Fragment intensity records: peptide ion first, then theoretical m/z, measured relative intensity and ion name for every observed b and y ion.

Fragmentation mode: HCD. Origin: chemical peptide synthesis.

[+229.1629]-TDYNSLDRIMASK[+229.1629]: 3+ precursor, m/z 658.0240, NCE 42
331.22 | 24 <b1>; 376.28 | 100 <y1>; 446.24 | 85 <b2>; 463.31 | 43 <y2>; 467.79 | 52 <y6++>; 534.34 | 51 <y3>; 597.80 | 15 <b8++>; 609.31 | 28 <b3>;
625.36 | 7 <y9++>; 665.39 | 66 <y4>; 723.35 | 35 <b4>; 755.38 | 6 <b11++>; 763.91 | 35 <y11++>; 778.47 | 37 <y5>; 810.38 | 34 <b5>; 821.43 | 9 <y12++>;
923.47 | 10 <b6>; 1038.49 | 33 <b7>

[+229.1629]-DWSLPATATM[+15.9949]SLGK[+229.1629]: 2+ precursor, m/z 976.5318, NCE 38
345.20 | 100 <b1>; 376.28 | 25 <y1>; 433.30 | 40 <y2>; 531.28 | 38 <b2>; 546.38 | 17 <y3>; 618.31 | 82 <b3>; 633.41 | 18 <y4>; 731.39 | 37 <b4>;
828.45 | 3 <b5>; 899.48 | 5 <b6>; 1000.53 | 4 <b7>; 1053.58 | 1 <y8>; 1071.57 | 2 <b8>; 1172.61 | 1 <b9>; 1221.67 | 2 <y10>

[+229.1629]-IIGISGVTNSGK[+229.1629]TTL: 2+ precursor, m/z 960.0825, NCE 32
343.25 | 100 <b1>; 456.34 | 60 <b2>; 513.36 | 41 <b3>; 626.44 | 45 <b4>; 691.46 | 6 <y4>; 713.48 | 24 <b5>; 748.48 | 14 <y5>; 770.50 | 16 <b6>;
788.96 | 4 <y14++>; 793.49 | 32 <b12++>; 835.51 | 16 <y6>; 844.01 | 30 <b13++>; 869.57 | 19 <b7>; 894.54 | 33 <b14++>; 949.55 | 15 <y7>; 970.61 | 7 <b8>;
1050.60 | 32 <y8>; 1084.66 | 8 <b9>; 1149.67 | 8 <y9>; 1171.69 | 6 <b10>; 1206.69 | 24 <y10>; 1228.71 | 3 <b11>; 1293.72 | 50 <y11>; 1406.81 | 10 <y12>;
1463.83 | 41 <y13>; 1576.91 | 37 <y14>

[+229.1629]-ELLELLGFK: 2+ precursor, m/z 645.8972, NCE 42
147.11 | 31 <y1>; 294.18 | 12 <y2>; 351.20 | 15 <y3>; 359.21 | 17 <b1>; 464.29 | 4 <y4>; 472.30 | 24 <b2>; 585.38 | 30 <b3>; 714.42 | 100 <b4>;
827.51 | 35 <b5>; 940.59 | 8 <b6>; 997.61 | 10 <b7>

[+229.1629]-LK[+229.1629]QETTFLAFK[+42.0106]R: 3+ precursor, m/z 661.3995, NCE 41
175.12 | 100 <y1>; 343.25 | 34 <b1>; 345.22 | 16 <y2>; 350.76 | 24 <b2++>; 414.79 | 17 <b3++>; 479.31 | 50 <b4++>; 492.29 | 19 <y3>; 529.83 | 35 <b5++>;
563.33 | 50 <y4>; 580.36 | 82 <b6++>; 653.89 | 97 <b7++>; 676.41 | 36 <y5>; 700.51 | 8 <b2>; 710.43 | 50 <b8++>; 745.95 | 31 <b9++>; 819.49 | 6 <b10++>;
820.47 | 17 <y11++>; 823.48 | 27 <y6>; 904.54 | 13 <b11++>; 924.53 | 26 <y7>; 1025.58 | 23 <y8>; 1154.62 | 11 <y9>; 1159.71 | 5 <b6>; 1282.68 | 12 <y10>

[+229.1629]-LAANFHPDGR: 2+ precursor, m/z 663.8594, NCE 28
175.12 | 8 <y1>; 232.14 | 100 <y2>; 343.25 | 19 <b1>; 414.29 | 9 <b2>; 442.25 | 4 <b6++>; 444.22 | 16 <y4>; 485.33 | 8 <b3>; 548.29 | 6 <b8++>;
581.28 | 5 <y5>; 599.37 | 8 <b4>; 728.35 | 4 <y6>; 746.44 | 16 <b5>; 842.39 | 5 <y7>; 883.50 | 28 <b6>; 913.43 | 8 <y8>; 984.46 | 20 <y9>;
1095.58 | 51 <b8>; 1152.60 | 4 <b9>

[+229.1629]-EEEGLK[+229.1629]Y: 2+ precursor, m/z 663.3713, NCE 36
182.08 | 4 <y1>; 359.21 | 87 <b1>; 488.26 | 78 <b2>; 539.34 | 70 <y2>; 572.83 | 91 <b6++>; 617.30 | 98 <b3>; 652.42 | 22 <y3>; 674.32 | 95 <b4>;
709.44 | 100 <y4>; 787.40 | 97 <b5>; 838.49 | 64 <y5>; 967.53 | 82 <y6>

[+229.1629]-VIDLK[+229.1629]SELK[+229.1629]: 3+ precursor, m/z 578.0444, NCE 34
329.24 | 14 <b1>; 376.28 | 6 <y1>; 442.32 | 4 <b2>; 489.36 | 8 <y2>; 514.35 | 11 <b5++>; 531.85 | 6 <y5++>; 557.35 | 46 <b3>; 557.87 | 3 <b6++>;
588.39 | 100 <y6++>; 618.40 | 3 <y3>; 622.39 | 14 <b7++>; 645.91 | 9 <y7++>; 670.43 | 2 <b4>; 678.93 | 6 <b8++>; 702.45 | 21 <y8++>; 705.43 | 6 <y4>

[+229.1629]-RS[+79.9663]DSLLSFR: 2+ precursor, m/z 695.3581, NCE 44
175.12 | 100 <y1>; 322.19 | 17 <y2>; 378.17 | 3 <b4++>; 386.27 | 32 <b1>; 409.22 | 13 <y3>; 522.30 | 10 <y4>; 635.39 | 7 <y5>; 722.42 | 48 <y6>;
837.45 | 13 <y7>

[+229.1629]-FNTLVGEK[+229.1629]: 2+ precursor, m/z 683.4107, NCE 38
376.28 | 73 <y1>; 377.24 | 58 <b1>; 491.28 | 41 <b2>; 505.32 | 15 <y2>; 562.34 | 100 <y3>; 592.33 | 54 <b3>; 661.41 | 70 <y4>; 705.41 | 59 <b4>;
774.49 | 19 <y5>; 804.48 | 36 <b5>; 861.50 | 8 <b6>; 875.54 | 12 <y6>; 989.58 | 18 <y7>; 990.55 | 16 <b7>

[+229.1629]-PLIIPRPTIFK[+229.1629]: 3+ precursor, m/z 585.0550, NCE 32
460.32 | 100 <b6++>; 553.39 | 33 <b3>; 666.48 | 33 <b4>; 834.53 | 67 <y5>

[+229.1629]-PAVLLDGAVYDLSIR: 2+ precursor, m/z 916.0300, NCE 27
175.12 | 23 <y1>; 288.20 | 3 <y2>; 375.24 | 7 <y3>; 398.26 | 28 <b2>; 488.32 | 100 <y4>; 497.33 | 60 <b3>; 603.35 | 5 <y5>; 610.41 | 42 <b4>;
723.50 | 27 <b5>; 766.41 | 8 <y6>; 838.52 | 97 <b6>; 865.48 | 7 <y7>; 895.55 | 9 <b7>; 936.51 | 5 <y8>; 966.58 | 13 <b8>; 993.54 | 79 <y9>;
1065.65 | 10 <b9>; 1108.56 | 18 <y10>; 1221.65 | 16 <y11>; 1228.71 | 2 <b10>; 1334.73 | 23 <y12>; 1343.74 | 29 <b11>; 1433.80 | 7 <y13>; 1456.82 | 2 <b12>